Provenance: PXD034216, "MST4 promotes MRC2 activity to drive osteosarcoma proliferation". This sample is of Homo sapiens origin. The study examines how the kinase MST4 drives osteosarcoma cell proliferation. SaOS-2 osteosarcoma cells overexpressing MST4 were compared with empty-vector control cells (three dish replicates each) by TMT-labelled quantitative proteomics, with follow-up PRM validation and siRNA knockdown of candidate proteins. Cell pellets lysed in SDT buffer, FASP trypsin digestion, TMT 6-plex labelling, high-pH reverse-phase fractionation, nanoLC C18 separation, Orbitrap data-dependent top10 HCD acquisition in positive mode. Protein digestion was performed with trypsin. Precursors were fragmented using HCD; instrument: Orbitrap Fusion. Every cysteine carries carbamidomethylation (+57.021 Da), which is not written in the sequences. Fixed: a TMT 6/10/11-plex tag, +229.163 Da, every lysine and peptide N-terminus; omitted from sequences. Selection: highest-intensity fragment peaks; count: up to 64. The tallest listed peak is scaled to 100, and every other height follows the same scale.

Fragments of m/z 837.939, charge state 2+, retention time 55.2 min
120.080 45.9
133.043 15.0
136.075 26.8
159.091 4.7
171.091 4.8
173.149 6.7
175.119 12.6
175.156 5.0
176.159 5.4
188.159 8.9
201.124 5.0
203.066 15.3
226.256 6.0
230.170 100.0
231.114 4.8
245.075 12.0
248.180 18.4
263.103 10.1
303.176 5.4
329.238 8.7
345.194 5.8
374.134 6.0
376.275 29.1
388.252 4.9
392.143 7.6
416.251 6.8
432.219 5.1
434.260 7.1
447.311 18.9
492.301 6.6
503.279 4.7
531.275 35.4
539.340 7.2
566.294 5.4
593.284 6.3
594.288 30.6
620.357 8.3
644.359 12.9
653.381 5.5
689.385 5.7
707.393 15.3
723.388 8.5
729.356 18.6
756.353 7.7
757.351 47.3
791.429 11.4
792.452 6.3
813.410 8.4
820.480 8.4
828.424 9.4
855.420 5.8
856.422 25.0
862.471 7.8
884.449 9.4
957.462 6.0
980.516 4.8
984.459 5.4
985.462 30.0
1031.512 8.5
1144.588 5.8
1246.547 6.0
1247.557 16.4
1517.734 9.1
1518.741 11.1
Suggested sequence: WDLFACNYK
Reliability: 99%
Chemical formula: C73[13C]8H117N15[15N]2O19S
Calculated monoisotopic mass: 1673.8641 Da
Precursor neutral mass: 1673.863 Da
Order not fixed by the main ion series: none
Annotated peaks: intact tag = 230.170, immonium F = 120.080, b2 = 531.275, y1 = 376.275, immonium Y = 136.075, immonium C(cam) = 133.043, b3 = 644.359, b4 = 791.429, y5 = 884.449, y6 = 1031.512, y4 = 813.410, b5 = 862.471, y2 = 539.340, b1 = 416.251, y3 = 653.381, a1 = 388.252, immonium W = 159.091, a2 = 503.279